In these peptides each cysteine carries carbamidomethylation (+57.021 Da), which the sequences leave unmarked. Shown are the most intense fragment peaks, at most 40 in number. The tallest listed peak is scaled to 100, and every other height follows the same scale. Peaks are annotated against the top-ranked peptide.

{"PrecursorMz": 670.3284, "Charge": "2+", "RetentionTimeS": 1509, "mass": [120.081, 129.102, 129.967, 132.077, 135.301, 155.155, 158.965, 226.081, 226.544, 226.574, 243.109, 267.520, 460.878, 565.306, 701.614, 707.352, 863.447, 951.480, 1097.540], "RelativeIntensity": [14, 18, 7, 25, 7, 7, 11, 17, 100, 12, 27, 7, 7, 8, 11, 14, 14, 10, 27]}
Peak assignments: y_7 (707.352), y_9 +GV (863.447), y_11 +FS (1097.540), b_2 +NQ (243.109), y_1-H2O (129.102), b_2-NH3 (226.081), immonium F (120.081)
Putative peptide: NQFSGVTTTEAGK
Estimated probability: 0.90
Close rivals: none
Formula: C56H90N16O22 | Calculated mass: 1338.6416 Da | Mass error: +0.5 ppm | Matched intensity: 38% | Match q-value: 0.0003 | Neutral mass: 1338.642 Da | Residues whose order the peaks leave open: N1-Q2, F3-S4, G5-V6, T7-K13

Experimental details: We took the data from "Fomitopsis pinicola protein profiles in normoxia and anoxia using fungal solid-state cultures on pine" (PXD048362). Organism: Fomitopsis pinicola. The proteins were cleaved with trypsin. The measurements were made on Orbitrap Exploris 480.